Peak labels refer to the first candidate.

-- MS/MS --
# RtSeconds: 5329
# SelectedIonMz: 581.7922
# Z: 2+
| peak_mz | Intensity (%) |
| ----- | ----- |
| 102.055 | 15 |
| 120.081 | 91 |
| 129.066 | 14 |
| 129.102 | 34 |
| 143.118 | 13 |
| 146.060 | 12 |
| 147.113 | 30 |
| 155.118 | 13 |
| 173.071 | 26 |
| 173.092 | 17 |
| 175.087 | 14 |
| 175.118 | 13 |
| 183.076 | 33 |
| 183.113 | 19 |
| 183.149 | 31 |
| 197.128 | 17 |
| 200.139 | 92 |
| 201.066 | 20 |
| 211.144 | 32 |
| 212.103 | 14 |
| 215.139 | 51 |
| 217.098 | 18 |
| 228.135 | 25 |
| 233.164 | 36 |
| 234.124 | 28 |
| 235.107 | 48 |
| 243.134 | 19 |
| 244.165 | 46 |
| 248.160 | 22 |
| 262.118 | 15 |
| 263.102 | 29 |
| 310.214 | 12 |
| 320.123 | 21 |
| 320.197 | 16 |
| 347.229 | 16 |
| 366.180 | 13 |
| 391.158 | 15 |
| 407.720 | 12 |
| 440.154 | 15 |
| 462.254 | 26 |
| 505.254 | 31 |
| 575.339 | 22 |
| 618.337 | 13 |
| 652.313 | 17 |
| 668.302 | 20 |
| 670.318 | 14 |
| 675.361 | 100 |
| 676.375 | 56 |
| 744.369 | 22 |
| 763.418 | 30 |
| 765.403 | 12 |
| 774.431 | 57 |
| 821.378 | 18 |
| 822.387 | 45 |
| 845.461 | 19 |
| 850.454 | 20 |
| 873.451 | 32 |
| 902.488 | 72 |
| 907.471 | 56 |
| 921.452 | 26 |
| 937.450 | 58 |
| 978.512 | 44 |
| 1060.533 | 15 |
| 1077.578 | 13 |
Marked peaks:
ion	m/z
a1	102.055
immonium F	120.081
y1-H2O	129.102
y1	147.113
a2	215.139
b2	243.134
y2	244.165
y6	821.378
Likeliest peptide: ELVDEFWPK 90%
Molecular formula: C56H79N11O16 | Share of listed intensity explained: 16% | Cleavages seen: 4 of 8 | Residues whose order the peaks leave open: E1-L2, D4-W7

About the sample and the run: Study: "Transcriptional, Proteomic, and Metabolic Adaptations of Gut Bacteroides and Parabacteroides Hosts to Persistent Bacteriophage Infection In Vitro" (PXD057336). Proteins were cut into peptides with trypsin. These are HCD spectra acquired on Orbitrap Exploris 480.